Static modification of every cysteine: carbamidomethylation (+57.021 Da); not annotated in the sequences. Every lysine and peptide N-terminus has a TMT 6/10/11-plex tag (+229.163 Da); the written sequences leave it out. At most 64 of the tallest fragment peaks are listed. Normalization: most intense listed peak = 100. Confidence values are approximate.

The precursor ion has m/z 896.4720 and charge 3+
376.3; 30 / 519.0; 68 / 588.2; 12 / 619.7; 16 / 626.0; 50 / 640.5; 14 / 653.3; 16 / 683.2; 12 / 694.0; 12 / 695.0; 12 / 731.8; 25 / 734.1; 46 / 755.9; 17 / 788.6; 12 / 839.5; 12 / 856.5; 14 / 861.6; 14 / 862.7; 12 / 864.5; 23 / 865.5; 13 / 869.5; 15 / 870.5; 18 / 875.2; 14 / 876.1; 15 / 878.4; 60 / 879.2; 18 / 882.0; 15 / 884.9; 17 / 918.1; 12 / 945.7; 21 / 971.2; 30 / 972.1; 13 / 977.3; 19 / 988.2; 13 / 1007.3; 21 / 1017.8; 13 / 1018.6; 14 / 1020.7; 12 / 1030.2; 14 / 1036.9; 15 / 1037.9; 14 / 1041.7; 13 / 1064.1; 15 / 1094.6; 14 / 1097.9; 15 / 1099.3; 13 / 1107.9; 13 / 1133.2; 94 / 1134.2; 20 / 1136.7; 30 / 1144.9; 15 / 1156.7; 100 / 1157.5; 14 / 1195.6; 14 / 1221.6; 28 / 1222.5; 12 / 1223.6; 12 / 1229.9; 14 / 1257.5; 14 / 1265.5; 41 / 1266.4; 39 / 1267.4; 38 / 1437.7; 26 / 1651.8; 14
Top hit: GLSQMTTSADTDVDTSKDK
Chance of being right: 0.99
Also possible: none
Modifications: only the fixed ones; Elemental formula: C103[13C]12H194N25[15N]3O42S; Monoisotopic mass: 2686.3940 Da; Precursor mass error: +0.1 ppm; Explained intensity: 33%; Backbone bonds with an ion: 7 of 18; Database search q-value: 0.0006; Protein: Beta-adducin (ADD2, P35612); Protein positions: 665-683
Assigned peaks: y1 at 376.3, y5^2+ at 519.0, y7^2+ at 626.0, y9^2+ at 734.1, y12-H2O^2+ at 861.6, y12^2+ at 870.5, b8-NH3 or y5-H2O at 1018.6, y5 or y15^2+ at 1036.9, b17^2+ at 1099.3, y17^2+ at 1144.9, b18^2+ at 1156.7, b10 at 1221.6, b10 M+1 at 1222.5, b12 at 1437.7, b14 at 1651.8

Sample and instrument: The sample under study is from Homo sapiens. The enzyme used for digestion was trypsin. Which instrument and fragmentation? Orbitrap Fusion and CID. Fragments were measured at unit resolution, so match them within 0.5 m/z.